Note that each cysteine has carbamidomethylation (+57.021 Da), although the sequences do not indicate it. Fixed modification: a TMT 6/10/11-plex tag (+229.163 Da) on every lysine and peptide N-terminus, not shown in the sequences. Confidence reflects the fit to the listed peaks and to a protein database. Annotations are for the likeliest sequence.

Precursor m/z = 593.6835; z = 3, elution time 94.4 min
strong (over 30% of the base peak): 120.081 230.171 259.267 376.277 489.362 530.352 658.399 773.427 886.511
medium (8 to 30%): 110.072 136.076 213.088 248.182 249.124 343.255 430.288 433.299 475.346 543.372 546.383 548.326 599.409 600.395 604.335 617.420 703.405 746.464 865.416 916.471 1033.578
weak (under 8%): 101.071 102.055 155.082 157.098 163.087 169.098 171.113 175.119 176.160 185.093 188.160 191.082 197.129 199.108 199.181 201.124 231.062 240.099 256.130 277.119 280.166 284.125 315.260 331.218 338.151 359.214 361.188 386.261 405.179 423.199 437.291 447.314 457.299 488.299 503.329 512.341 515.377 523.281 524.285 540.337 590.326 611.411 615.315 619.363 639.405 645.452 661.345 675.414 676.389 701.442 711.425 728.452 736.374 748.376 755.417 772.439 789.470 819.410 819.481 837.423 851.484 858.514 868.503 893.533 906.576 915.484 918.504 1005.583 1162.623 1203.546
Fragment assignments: {"y1": 376.277, "y2": 489.362, "y3": 617.420, "y4": 746.464, "y5": 893.533, "b1": 343.255, "b2": 430.288, "b3": 543.372, "b4": 658.399, "b5": 773.427, "b6": 886.511, "b7": 1033.578, "b8": 1162.623, "y3-H2O": 599.409, "y3-NH3": 600.395, "y4-H2O": 728.452, "b5-H2O": 755.417, "b6-H2O": 868.503, "a1": 315.260, "a3": 515.377, "a6": 858.514, "a7": 1005.583, "int. SL": 201.124, "int. DD": 231.062, "int. FE-CO": 249.124, "int. FE": 277.119, "int. FEQ": 405.179, "imm Q": 101.071, "imm E": 102.055, "imm F": 120.081, "cleaved tag": 230.171}
Candidates: {"LSLDDLFEQIK": "secure, 99%"}
Monoisotopic mass: 1778.0231 Da
Cleavages seen: 10 of 10
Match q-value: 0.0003
Taxon: Bacillus subtilis
Measured neutral mass: 1778.029 Da
Order taken from the database: none

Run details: The sample was prepared from Bacillus subtilis PY79. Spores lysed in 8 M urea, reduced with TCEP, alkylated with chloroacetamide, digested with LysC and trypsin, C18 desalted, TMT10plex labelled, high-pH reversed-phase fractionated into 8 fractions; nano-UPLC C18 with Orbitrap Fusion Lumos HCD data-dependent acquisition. Sample details: strain: PY79; material: mature spores; extract: high pH reversed-phase peptide fraction; fraction: 4. Enzymatic digestion was performed using trypsin.